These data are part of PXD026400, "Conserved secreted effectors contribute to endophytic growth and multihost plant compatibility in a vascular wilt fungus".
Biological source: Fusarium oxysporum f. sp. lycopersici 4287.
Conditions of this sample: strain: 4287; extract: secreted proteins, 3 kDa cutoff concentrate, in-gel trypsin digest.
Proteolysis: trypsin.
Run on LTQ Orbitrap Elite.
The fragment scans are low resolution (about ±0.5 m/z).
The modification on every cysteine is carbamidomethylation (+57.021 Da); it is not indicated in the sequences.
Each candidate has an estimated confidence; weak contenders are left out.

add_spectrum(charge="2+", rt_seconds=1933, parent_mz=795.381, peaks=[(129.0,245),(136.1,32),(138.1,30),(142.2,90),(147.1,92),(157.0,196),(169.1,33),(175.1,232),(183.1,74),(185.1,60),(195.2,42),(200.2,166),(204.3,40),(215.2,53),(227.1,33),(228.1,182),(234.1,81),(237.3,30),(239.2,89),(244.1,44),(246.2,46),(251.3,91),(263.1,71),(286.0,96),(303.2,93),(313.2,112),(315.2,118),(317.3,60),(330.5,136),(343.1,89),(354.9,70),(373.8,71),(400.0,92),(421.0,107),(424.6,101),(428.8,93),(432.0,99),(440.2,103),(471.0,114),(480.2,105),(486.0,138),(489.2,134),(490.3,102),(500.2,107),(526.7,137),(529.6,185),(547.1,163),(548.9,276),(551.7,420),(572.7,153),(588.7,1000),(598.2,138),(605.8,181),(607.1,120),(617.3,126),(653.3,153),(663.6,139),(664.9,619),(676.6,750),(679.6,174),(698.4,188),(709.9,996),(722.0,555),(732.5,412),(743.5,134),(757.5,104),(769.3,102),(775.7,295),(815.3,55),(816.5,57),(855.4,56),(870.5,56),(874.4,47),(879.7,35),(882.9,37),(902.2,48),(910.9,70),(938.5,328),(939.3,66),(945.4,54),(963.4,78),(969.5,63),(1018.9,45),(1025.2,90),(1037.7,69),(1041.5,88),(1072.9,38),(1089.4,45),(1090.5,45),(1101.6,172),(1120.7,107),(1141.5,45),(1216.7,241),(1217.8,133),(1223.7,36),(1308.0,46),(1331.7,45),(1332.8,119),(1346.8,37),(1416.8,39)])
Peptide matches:
1. SSAQDYYSAVSQRK, probability 99%
Matched intensity: 21% | Backbone bonds with an ion: 9 of 13 | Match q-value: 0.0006 | Protein's organism: Fusarium oxysporum
Fragment annotation: [(129.0, "y1-H2O"), (136.1, "imm(Y)"), (147.1, "a2 or y1"), (157.0, "b2-H2O"), (175.1, "b2"), (228.1, "b3-H2O"), (246.2, "b3"), (303.2, "y2"), (489.2, "b5"), (551.7, "y9(2+)"), (617.3, "y5"), (815.3, "b7"), (874.4, "a8"), (902.2, "b8"), (938.5, "y8"), (945.4, "a9"), (1101.6, "y9"), (1141.5, "b11-H2O"), (1216.7, "y10"), (1217.8, "y10 isotope")]